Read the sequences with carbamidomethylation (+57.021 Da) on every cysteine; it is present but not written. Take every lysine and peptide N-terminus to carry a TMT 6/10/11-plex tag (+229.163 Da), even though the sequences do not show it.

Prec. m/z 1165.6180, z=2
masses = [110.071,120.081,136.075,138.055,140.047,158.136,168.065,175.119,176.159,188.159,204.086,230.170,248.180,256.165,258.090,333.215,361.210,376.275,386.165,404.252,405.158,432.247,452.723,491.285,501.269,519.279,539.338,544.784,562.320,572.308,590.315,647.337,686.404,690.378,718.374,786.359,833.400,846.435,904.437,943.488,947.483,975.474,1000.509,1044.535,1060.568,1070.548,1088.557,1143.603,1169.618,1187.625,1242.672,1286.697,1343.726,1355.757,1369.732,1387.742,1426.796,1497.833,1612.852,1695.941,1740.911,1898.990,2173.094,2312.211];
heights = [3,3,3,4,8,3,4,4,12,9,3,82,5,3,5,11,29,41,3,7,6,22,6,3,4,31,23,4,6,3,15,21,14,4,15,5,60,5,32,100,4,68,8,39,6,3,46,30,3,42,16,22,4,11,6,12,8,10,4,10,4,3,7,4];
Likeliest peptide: MASAGADAALVVTPCFYK, probability 99%
Chemical formula: C99[13C]8H170N22[15N]2O29S2; Monoisotopic mass: 2329.2216 Da; Precursor mass error: -0.1 ppm; From protein: 4-hydroxy-2-oxoglutarate aldolase, mitochondrial (NEMVEDRAFT_v1g82674, A7RIM3); Protein positions: 93-110
Fragment assignments: y1 at 376.275 | y2 at 539.338 | y3 at 686.404 | y4 at 846.435 | y5 at 943.488 | y6 at 1044.535 | y7 at 1143.603 | y8 at 1242.672 | y9 at 1355.757 | y10 at 1426.796 | y11 at 1497.833 | y12 at 1612.852 | y14 at 1740.911 | y16 at 1898.990 | b1 at 361.210 | b2 at 432.247 | b3 at 519.279 | b4 at 590.315 | b5 at 647.337 | b6 at 718.374 | b7 at 833.400 | b8 at 904.437 | b9 at 975.474 | b10 at 1088.557 | b11 at 1187.625 | b12 at 1286.697 | b13 at 1387.742 | b3-H2O at 501.269 | b4-H2O at 572.308 | b10-H2O at 1070.548 | b11-H2O at 1169.618 | b13-H2O at 1369.732 | a1 at 333.215 | a2 at 404.252 | a3 at 491.285 | a4 at 562.320 | a6 at 690.378 | a9 at 947.483 | a10 at 1060.568 | int(AAL) at 256.165 | int(PC) at 258.090 | int(PCF) at 405.158 | Imm-F at 120.081 | Imm-Y at 136.075 | cleaved tag at 230.170

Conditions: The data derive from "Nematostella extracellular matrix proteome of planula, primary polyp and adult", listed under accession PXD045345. Sampled organism(s): Nematostella vectensis. The sample: material: decellularized mesoglea (extracellular matrix). Proteins were subjected to digestion with trypsin. Run on Q Exactive.